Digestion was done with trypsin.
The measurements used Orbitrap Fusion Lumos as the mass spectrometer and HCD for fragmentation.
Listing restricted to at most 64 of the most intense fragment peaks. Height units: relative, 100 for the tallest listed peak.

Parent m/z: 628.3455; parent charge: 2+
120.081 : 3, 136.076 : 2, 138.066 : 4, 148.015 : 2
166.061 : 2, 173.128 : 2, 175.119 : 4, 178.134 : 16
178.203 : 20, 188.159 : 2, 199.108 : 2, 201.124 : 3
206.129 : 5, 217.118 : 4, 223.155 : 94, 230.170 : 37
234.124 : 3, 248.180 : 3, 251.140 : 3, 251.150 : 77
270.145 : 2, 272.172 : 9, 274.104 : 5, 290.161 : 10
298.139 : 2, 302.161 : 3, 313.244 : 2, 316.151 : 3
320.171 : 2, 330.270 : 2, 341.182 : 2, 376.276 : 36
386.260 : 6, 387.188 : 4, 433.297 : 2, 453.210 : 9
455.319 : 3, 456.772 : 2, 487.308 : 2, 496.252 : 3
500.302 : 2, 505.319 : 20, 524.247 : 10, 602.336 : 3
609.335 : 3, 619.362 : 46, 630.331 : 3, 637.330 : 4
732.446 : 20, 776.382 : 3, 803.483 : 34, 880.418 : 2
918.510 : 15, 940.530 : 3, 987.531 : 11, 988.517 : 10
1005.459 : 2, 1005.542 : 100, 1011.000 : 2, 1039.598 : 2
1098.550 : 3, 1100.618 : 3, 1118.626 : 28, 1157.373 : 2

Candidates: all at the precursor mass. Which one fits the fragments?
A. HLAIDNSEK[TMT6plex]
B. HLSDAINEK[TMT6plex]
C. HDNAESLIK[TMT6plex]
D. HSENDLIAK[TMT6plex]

Option B: HLSDAINEK[TMT6plex].

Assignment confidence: 99%
Fragment ions: 173.128 int LS-CO | 201.124 int LS | 223.155 a2 | 230.170 whole tag | 251.150 b2 | 274.104 int SDA | 298.139 int LSD-H2O | 316.151 int LSD | 320.171 b3-H2O | 376.276 y1 | 387.188 int LSDA | 453.210 b4 | 487.308 y2-H2O | 496.252 a5 | 505.319 y2 | 524.247 b5 | 602.336 y3-NH3 | 609.335 a6 | 619.362 y3 | 637.330 b6 | 732.446 y4 | 803.483 y5 | 880.418 b8 | 918.510 y6 | 987.531 y7-H2O | 988.517 y7-NH3 | 1005.542 y7 | 1100.618 y8-H2O | 1118.626 y8